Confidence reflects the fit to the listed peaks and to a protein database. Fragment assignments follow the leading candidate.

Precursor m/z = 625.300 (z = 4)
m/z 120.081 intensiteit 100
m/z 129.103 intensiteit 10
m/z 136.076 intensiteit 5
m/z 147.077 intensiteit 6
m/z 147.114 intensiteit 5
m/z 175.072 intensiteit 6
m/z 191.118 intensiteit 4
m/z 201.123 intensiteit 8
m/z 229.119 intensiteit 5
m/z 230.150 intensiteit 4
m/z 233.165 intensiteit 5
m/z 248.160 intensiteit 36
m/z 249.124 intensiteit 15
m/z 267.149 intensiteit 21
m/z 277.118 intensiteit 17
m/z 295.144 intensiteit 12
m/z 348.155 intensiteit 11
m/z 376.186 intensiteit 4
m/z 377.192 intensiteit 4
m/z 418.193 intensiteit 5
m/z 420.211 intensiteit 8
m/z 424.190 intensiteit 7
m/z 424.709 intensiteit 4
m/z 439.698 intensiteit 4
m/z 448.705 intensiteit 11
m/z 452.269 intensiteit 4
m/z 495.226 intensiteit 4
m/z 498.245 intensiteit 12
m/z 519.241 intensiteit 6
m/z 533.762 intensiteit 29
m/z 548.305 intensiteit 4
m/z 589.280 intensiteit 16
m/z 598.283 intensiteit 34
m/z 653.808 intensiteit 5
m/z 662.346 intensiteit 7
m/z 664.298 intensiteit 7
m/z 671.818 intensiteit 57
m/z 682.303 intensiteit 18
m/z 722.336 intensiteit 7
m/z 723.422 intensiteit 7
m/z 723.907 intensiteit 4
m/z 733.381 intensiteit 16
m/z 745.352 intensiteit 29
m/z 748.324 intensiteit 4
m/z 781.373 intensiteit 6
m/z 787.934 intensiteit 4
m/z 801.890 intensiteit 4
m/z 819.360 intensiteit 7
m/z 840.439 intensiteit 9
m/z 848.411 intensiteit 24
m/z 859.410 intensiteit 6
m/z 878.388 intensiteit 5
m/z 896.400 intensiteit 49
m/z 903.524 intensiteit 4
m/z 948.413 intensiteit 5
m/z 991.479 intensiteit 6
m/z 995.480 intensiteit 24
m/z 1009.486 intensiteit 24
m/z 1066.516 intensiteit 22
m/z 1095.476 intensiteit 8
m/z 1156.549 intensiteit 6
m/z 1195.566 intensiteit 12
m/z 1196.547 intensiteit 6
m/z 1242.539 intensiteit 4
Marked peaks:
  147.114 y1 +K
  248.160 y2 +T
  420.211 y4 +GD
  548.305 y5 +K
  662.346 y6 +N
  733.381 y7 +A
  848.411 y8 +D
  424.709 y8 2+
  995.480 y9 +F
  498.245 y9 2+
  1066.516 y10 +A
  533.762 y10 2+
  1195.566 y11 +E
  598.283 y11 2+
  671.818 y12 2+ +F
  745.352 y13 2+ +F
  801.890 y14 2+ +L
  859.410 y15 2+ +D
  175.072 b2 +SS
  418.193 b4 +DK
  519.241 b5 +T
  682.303 b6 +Y
  781.373 b7 +V
  896.400 b8 +D
  448.705 b8 2+
  1009.486 b9 +L
  1156.549 b10 +F
  129.103 y1-H2O
  230.150 y2-H2O
  589.280 y11-H2O 2+
  664.298 b6-H2O
  878.388 b8-H2O
  439.698 b8-H2O 2+
  991.479 b9-H2O
  147.077 a2
  201.123 int(DL-CO)
  229.119 int(DL)
  249.124 int(FE-CO)
  267.149 int(FF-CO)
  277.118 int(FE)
  295.144 int(FF)
  348.155 int(FEA)
  376.186 int(DLF)
  424.190 int(FFE)
  495.226 int(FFEA)
  120.081 F immonium
  136.076 Y immonium
Leading candidate: SSDKTYVDLFFEAFDANKGDTK [99%]
Modified residues: none
Molecular formula: C112H164N26O39
Calculated mass: 2497.1649 Da
Intensity explained: 89%
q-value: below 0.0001
From protein: Multifunctional fusion protein (secD, F0RGC4)
Position in protein: 131-152
Protein's organism: Cellulophaga lytica
Observed mass: 2497.171 Da
Order not shown by the fragments: D3-K4, G19-D20

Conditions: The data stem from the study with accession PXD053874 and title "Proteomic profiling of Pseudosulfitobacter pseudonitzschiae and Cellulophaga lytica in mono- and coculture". Organisms in this study: Cellulophaga lytica and Pseudosulfitobacter pseudonitzschiae. The sample: material: cells from agar colonies; medium: RMAR agar (1.2% agar). Proteolysis was carried out with trypsin. These are HCD spectra acquired on Orbitrap Exploris 480.